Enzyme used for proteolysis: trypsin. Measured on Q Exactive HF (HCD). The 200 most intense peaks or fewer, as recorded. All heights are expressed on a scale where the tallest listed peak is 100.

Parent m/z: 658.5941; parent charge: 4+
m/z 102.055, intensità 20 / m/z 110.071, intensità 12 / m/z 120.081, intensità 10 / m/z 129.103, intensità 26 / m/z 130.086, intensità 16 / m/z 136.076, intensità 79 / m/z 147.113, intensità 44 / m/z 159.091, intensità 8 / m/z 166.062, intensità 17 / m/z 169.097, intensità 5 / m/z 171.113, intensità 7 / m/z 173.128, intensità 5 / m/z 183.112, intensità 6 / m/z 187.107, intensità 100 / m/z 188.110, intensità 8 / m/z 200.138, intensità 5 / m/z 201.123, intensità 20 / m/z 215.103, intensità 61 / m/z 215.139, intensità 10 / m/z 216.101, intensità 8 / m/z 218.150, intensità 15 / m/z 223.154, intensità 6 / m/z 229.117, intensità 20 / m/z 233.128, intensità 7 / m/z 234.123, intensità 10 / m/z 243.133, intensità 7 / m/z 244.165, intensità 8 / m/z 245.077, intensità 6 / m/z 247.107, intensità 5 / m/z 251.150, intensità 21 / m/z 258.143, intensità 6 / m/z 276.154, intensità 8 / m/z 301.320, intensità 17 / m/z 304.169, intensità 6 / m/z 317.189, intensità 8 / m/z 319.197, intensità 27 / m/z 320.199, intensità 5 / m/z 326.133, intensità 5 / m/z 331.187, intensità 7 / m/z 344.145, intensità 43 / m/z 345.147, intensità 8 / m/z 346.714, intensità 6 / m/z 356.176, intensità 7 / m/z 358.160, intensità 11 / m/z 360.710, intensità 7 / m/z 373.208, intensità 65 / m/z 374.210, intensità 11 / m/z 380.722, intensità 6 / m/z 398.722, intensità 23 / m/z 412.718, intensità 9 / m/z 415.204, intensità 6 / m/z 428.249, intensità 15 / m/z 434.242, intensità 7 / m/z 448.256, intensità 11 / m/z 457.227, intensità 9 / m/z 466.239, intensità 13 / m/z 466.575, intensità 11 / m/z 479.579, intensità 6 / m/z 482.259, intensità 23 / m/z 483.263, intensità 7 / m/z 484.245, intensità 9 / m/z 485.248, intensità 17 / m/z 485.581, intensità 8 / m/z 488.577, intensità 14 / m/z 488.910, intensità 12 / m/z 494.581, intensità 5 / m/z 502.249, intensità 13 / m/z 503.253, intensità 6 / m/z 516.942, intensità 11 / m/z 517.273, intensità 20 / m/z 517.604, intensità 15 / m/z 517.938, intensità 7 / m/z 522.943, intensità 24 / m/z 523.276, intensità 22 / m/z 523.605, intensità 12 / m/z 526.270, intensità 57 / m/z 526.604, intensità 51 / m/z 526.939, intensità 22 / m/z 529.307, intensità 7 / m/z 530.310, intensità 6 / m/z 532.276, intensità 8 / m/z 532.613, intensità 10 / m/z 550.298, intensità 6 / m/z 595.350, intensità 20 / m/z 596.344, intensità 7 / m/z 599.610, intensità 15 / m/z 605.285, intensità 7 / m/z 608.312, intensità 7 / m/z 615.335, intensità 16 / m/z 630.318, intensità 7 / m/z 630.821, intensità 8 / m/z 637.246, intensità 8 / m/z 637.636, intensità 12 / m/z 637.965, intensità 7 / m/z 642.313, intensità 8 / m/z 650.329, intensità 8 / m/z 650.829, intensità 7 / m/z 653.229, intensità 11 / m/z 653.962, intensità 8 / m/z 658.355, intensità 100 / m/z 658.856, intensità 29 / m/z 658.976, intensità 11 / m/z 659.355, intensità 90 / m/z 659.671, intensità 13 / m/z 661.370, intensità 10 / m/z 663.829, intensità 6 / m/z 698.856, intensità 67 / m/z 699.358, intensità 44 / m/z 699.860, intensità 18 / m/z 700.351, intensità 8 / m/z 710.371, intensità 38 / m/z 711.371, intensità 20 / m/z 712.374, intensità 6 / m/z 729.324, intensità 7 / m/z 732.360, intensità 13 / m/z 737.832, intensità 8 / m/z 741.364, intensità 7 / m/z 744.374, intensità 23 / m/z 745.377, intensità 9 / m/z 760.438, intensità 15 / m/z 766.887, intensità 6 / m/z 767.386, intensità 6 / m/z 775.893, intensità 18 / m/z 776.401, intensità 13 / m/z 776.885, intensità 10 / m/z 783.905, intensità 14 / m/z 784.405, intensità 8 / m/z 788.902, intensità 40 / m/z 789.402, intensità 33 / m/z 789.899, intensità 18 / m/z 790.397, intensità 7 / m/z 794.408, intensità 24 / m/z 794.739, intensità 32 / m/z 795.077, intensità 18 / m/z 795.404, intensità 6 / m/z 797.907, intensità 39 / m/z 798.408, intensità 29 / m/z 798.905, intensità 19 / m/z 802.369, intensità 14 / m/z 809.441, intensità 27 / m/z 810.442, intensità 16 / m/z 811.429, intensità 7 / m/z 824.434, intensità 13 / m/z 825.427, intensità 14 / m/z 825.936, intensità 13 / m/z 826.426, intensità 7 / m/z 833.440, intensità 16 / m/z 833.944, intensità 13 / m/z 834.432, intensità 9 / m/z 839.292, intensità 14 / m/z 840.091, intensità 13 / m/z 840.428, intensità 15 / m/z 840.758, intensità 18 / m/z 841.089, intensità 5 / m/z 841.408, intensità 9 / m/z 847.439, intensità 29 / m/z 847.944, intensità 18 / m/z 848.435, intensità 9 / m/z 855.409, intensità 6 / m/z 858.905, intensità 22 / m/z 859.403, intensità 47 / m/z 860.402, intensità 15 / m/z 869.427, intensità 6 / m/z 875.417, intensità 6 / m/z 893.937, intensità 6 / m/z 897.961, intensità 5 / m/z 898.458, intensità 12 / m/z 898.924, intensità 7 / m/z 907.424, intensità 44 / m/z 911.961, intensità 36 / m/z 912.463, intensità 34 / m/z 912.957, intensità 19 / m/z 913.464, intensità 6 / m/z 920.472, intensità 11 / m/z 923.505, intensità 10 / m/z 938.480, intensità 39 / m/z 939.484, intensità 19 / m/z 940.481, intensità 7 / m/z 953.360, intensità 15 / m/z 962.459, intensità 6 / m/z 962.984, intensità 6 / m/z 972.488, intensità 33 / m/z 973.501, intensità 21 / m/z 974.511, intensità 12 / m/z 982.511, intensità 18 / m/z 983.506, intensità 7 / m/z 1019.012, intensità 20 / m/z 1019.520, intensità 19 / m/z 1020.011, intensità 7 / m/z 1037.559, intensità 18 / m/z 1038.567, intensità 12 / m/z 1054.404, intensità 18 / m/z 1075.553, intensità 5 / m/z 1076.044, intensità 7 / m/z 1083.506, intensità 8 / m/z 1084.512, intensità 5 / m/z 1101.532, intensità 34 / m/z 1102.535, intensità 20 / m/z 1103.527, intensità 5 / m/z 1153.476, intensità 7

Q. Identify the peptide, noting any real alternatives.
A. IHAREIFDSRGNPTVEVDLYTAK [0.99]

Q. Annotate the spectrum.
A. 147.113 y1, 218.150 y2, 319.197 y3, 482.259 y4, 595.350 y5, 710.371 y6, 809.441 y7, 938.480 y8, 1037.559 y9, 825.427 y15++, 794.408 y21+++, 840.091 y22+++, 630.318 y22++++, 251.150 b2, 304.169 b5++, 360.710 b6++, 434.242 b7++, 982.511 b8, 698.856 b12++, 466.239 b12+++, 797.907 b14++, 532.276 b14+++, 847.439 b15++, 911.961 b16++, 608.312 b16+++, 1019.012 b18++, 1075.553 b19++, 129.103 y1-H2O, 130.086 y1-NH3, 200.138 y2-H2O, 201.123 y2-NH3, 920.472 y8-H2O, 526.270 b9-H2O++, 788.902 b14-H2O++, 223.154 a2, 187.107 internal-VD-CO, 215.103 internal-VD, 215.139 internal-EI-CO, 229.117 internal-VE, 243.133 internal-EI, 326.133 internal-EVD-H2O, 344.145 internal-EVD, 415.204 internal-SRGN, 457.227 internal-EVDL, 102.055 Imm-E, 110.071 Imm-H, 120.081 Imm-F, 136.076 Imm-Y, 188.110 internal-VD-CO isotope, 320.199 y3 isotope, 345.147 internal-EVD isotope, 466.575 b12+++ isotope, 483.263 y4 isotope, 532.613 b14+++ isotope, 699.358 b12++ isotope, 699.860 b12++ 2nd isotope, 711.371 y6 isotope, 712.374 y6 2nd isotope, 789.402 b14-H2O++ isotope, 789.899 b14-H2O++ 2nd isotope, 790.397 b14-H2O++ 3rd isotope, 794.739 y21+++ isotope, 795.077 y21+++ 2nd isotope, 795.404 y21+++ 3rd isotope, 798.408 b14++ isotope, 798.905 b14++ 2nd isotope, 810.442 y7 isotope, 825.936 y15++ isotope, 840.428 y22+++ isotope, 840.758 y22+++ 2nd isotope, 841.089 y22+++ 3rd isotope, 847.944 b15++ isotope, 912.463 b16++ isotope, 912.957 b16++ 2nd isotope, 913.464 b16++ 3rd isotope, 939.484 y8 isotope, 940.481 y8 2nd isotope, 983.506 b8 isotope, 1019.520 b18++ isotope, 1038.567 y9 isotope